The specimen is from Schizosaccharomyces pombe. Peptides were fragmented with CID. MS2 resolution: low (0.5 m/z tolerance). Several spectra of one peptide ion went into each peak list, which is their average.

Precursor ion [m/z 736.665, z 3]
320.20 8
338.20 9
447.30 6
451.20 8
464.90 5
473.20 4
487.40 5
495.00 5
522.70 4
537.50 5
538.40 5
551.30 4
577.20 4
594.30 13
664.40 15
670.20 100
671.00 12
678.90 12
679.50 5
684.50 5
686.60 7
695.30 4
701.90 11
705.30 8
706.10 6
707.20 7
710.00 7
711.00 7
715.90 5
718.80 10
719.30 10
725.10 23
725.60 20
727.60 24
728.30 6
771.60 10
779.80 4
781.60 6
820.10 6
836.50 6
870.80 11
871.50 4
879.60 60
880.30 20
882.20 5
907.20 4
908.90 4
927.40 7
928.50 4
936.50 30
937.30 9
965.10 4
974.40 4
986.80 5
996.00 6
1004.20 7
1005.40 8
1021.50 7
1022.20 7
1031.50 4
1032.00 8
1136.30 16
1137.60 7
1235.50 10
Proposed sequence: AEHISLQGHVDNSDEEGQDK (prob. 0.99)
Mods: none; Molecular formula: C89H138N28O38; Theoretical neutral mass: 2206.9727 Da; Bond coverage: 11 of 19; Taxon: Schizosaccharomyces pombe; Order not fixed by the main ion series: A1-E2, L6-G8, N12-D14, G17-D19
Peak annotations:
  320.20 b3-H2O+
  338.20 b3+
  447.30 y4+
  451.20 b4+
  538.40 b5+
  594.30 b11++
  670.20 y18+++
  705.30 y6+
  836.50 b8+
  879.60 y16++
  1021.50 y9+
  1031.50 b19++
  1136.30 y10+
  1235.50 y11+